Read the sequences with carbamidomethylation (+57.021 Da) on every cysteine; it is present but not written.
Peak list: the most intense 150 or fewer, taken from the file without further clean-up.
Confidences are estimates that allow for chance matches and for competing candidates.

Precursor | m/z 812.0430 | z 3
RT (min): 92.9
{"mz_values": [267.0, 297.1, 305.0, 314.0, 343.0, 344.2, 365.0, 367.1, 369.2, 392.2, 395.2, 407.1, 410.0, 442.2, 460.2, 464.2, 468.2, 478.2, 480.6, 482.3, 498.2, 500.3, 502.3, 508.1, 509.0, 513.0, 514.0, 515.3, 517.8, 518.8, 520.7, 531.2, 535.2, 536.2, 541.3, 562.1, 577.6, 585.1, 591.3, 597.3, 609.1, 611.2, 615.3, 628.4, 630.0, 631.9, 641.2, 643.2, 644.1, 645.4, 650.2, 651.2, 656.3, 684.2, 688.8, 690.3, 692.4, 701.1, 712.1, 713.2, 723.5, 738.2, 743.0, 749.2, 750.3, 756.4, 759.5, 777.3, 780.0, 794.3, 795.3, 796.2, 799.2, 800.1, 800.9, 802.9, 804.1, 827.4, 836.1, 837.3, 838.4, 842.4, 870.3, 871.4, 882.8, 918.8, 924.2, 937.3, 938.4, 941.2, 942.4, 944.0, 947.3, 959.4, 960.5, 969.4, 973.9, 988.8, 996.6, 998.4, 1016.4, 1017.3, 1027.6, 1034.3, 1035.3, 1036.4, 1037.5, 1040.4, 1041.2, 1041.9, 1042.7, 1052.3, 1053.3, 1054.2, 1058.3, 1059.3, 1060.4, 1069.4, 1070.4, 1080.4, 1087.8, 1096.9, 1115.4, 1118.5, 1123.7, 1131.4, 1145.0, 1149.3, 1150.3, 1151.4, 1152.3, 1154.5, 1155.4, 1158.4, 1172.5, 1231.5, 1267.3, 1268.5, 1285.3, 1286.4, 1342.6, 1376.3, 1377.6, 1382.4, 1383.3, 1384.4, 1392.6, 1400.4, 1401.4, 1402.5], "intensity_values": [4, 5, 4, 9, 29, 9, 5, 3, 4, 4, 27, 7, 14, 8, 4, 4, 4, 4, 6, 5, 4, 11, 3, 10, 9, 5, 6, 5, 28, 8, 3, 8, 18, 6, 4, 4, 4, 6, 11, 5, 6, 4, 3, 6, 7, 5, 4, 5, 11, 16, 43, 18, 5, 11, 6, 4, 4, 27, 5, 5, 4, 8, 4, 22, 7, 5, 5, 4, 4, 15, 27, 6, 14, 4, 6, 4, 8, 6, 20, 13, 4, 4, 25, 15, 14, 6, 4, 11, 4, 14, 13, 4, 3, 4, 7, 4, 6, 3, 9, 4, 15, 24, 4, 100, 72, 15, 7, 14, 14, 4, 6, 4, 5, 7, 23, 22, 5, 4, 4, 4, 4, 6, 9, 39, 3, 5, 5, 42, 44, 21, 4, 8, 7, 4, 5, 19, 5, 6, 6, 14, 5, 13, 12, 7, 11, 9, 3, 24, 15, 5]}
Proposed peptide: EAMQAGAHYVGGLDPTSVDGAMEK
Probability: 99%
Next best: nothing close
PTMs: none; Formula: C102H160N28O37S2; Calculated monoisotopic mass: 2433.0941 Da; Error: +5.4 ppm; Share of listed intensity explained: 39%; Bond coverage: 13 of 23; Protein match: Uncharacterized protein YahJ (yahJ, P77554); Neutral mass: 2433.107 Da; Stretches of unproven order: E1-A5, G6-Y9, G20-A21, M22-K24
Matched peaks: b3-H2O (314.0), y3 (407.1), y10^2 (517.8), b5 (531.2), y5 (535.2), y5 isotope (536.2), y6 (650.2), y6 isotope (651.2), b14^2 (701.1), y7 (749.2), y7 isotope (750.3), y8 (836.1), y8 isotope (837.3), y9 (937.3), y9 isotope (938.4), b9-H2O or b19-H2O^2 (941.2), b9 (959.4), y10-H2O (1016.4), y10-NH3 (1017.3), y10 (1034.3), y10 isotope (1035.3), b10-H2O (1040.4), b10 (1058.3), b11 (1115.4), y11 (1149.3), b12 (1172.5), y14 (1376.3), b14 (1400.4), b14 isotope (1401.4)

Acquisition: Species sampled: Escherichia coli. Digestion enzyme: trypsin. Note that the data were acquired on LTQ Orbitrap Elite with CID fragmentation. MS2 resolution: low (0.5 m/z tolerance).